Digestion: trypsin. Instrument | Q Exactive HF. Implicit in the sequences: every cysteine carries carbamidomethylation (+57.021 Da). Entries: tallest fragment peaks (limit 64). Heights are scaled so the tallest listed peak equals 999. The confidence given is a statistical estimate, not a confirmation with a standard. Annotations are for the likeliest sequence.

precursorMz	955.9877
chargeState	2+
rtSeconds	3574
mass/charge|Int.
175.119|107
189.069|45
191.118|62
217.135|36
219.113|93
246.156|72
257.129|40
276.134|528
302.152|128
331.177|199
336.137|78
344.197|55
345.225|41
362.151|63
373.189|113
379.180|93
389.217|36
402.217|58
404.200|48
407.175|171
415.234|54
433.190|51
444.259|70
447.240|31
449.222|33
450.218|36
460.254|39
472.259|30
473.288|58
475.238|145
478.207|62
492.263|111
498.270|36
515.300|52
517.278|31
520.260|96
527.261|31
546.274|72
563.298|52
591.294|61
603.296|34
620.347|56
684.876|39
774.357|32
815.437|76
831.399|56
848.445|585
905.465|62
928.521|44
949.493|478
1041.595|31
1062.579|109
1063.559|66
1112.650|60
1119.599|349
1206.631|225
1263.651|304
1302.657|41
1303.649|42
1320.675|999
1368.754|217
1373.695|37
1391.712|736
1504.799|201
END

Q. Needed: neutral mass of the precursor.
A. 1909.961 Da, which is the difference m/z − 1.00728 multiplied by 2.

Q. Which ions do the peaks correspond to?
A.
175.119	y(1)
246.156	y(2)
345.225	y(3)
473.288	y(4)
620.347	y(5)
848.445	y(7)
949.493	y(8)
1062.579	y(9)
1119.599	y(10)
1206.631	y(11)
1263.651	y(12)
1320.675	y(13)
1391.712	y(14)
1504.799	y(15)
219.113	b(2)
276.134	b(3)
407.175	b(4)
520.260	b(5)
591.294	b(6)
1302.657	y(13)-H2O
1303.649	y(13)-NH3
1373.695	y(14)-H2O
774.357	b(9)-H2O
191.118	a(2)
379.180	a(4)
492.263	a(5)
563.298	a(6)
189.069	internal GM
302.152	internal GML
336.137	internal FGM
373.189	internal GMLA
449.222	internal FGML
603.296	internal PMFQV

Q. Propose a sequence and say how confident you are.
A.
- AFGMLAGGSGITPMFQVAR: 0.99

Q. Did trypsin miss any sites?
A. Missed sites: 0.